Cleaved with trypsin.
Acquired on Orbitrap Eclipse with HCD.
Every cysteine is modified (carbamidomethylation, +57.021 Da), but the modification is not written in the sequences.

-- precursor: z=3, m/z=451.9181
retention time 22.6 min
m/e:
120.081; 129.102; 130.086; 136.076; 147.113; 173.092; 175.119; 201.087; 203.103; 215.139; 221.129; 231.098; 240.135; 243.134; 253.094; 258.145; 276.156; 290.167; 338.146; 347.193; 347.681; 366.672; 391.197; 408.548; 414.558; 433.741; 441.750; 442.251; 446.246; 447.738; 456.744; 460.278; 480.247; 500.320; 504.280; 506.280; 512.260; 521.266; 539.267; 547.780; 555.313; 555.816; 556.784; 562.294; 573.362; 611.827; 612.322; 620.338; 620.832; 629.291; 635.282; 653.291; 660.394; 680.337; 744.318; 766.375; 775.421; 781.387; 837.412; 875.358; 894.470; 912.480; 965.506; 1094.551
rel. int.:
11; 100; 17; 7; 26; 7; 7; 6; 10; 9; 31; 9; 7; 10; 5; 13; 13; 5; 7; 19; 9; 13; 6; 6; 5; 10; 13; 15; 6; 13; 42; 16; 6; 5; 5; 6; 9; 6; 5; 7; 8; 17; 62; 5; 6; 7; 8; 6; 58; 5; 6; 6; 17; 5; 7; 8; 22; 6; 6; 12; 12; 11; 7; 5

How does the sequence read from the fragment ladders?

The precursor has m/z 451.9181 and charge 3+, which gives a neutral mass of 1352.732 Da.

y series | from C-terminus | start H2O + H+ (19.018):
y1 147.113: +128.095 = K
y2 276.156: +129.043 = E
y3 347.193: +71.037 = A
y4 460.278: +113.085 = L/I
y5 573.362: +113.084 = L/I
y6 660.394: +87.032 = S
y7 775.421: +115.027 = D
y8 912.480: +137.059 = H
Difference between MH+ and the last y ion: 441.26 = a gap (residues unknown)

Beginning at a proton (1.007), read the b ions from the N-terminus:
b 781.387: +780.380 = a gap (residues unknown)
b 894.470: +113.083 = L/I

These singly charged ions give only part of the sequence: {441.26}HDSLLAEK. L stands for leucine or isoleucine, which have the same mass.

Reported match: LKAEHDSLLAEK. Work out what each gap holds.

The gap of 441.26 is LKAE, calculated 441.259.
Its calculated mass is 1352.730 Da, and the precursor gives 1352.732.

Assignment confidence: 0.99
Peak annotations:
129.102	y1-18
556.784	y10^2
620.832	y11^2
456.744	y8^2
147.113	y1
775.421	y7
347.193	y3
130.086	y1-17
660.394	y6
460.278	y4
258.145	y2-18
276.156	y2
447.738	b8^2
894.470	b8
912.480	y8
347.681	b6^2
512.260	y9-18^2
612.322	y11-17^2
547.780	y10-18^2
173.092	internal AE-28
611.827	y11-18^2
338.146	internal AEH
201.087	internal AE
521.266	y9^2
391.197	b7^2
573.362	y5
781.387	b7
446.246	p-17^3
504.280	b9^2
290.167	b5^2
253.094	internal HD
1094.551	y10-18